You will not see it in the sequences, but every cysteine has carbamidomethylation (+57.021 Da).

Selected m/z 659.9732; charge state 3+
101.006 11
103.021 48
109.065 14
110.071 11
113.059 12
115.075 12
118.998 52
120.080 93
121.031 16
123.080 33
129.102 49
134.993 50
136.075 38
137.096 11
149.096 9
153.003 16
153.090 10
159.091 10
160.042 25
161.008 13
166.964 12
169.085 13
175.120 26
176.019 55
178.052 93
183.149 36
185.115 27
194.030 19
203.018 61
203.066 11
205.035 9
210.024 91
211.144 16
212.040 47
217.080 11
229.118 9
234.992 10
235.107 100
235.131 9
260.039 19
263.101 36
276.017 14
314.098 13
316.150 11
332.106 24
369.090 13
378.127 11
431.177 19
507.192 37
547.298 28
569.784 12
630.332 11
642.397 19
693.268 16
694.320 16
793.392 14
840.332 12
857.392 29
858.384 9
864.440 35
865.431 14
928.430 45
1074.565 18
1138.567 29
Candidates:
  DFDSEVFPIAYM[Oxidation]SWVR (0.99)
PTMs: oxidation on M12
Chemical formula: C92H128N20O27S
Monoisotopic mass: 1976.8979 Da
Precursor mass error: -0.0 ppm
Matched intensity: 36%
Cleavages seen: 9 of 15
Source protein: Immunoglobulin heavy variable V15-2 (Ighv15-2, A0A0A6YX72)
Protein's organism: Mus musculus
Neutral mass: 1976.898 Da
Order taken from the database: D1-F2, S4-V6, P8-I9, S13-V15
Identified fragments:
101.006 11 unassigned
103.021 48 unassigned
109.065 14 unassigned
110.071 11 unassigned
113.059 12 unassigned
115.075 12 unassigned
118.998 52 unassigned
120.080 93 immonium F
121.031 16 unassigned
123.080 33 unassigned
129.102 49 unassigned
134.993 50 unassigned
136.075 38 immonium Y
137.096 11 unassigned
149.096 9 unassigned
153.003 16 unassigned
153.090 10 unassigned
159.091 10 immonium W
160.042 25 unassigned
161.008 13 unassigned
166.964 12 unassigned
169.085 13 unassigned
175.120 26 y1
176.019 55 unassigned
178.052 93 unassigned
183.149 36 unassigned
185.115 27 unassigned
194.030 19 unassigned
203.018 61 unassigned
203.066 11 unassigned
205.035 9 unassigned
210.024 91 unassigned
211.144 16 unassigned
212.040 47 unassigned
217.080 11 unassigned
229.118 9 unassigned
234.992 10 unassigned
235.107 100 a2
235.131 9 unassigned
260.039 19 unassigned
263.101 36 b2
276.017 14 unassigned
314.098 13 internal DSE-H2O
316.150 11 internal SEV
332.106 24 internal DSE
369.090 13 unassigned
378.127 11 b3
431.177 19 internal DSEV
507.192 37 unassigned
547.298 28 y4
569.784 12 y9(2+)
630.332 11 y5-CH4SO
642.397 19 unassigned
693.268 16 b6
694.320 16 y5
793.392 14 y6-CH4SO
840.332 12 b7
857.392 29 y6
858.384 9 unassigned
864.440 35 unassigned
865.431 14 unassigned
928.430 45 y7
1074.565 18 y9-CH4SO
1138.567 29 y9

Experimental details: The sample under study is from Mus musculus. Sample conditions: strain: C57BL/6; material: testis lysate; treatment: anti-TSSK2 immunoprecipitation; extract: co-immunoprecipitation on Protein G beads. The protein sample was treated with trypsin for digestion. The instrument was Q Exactive HF, and the fragmentation method was HCD.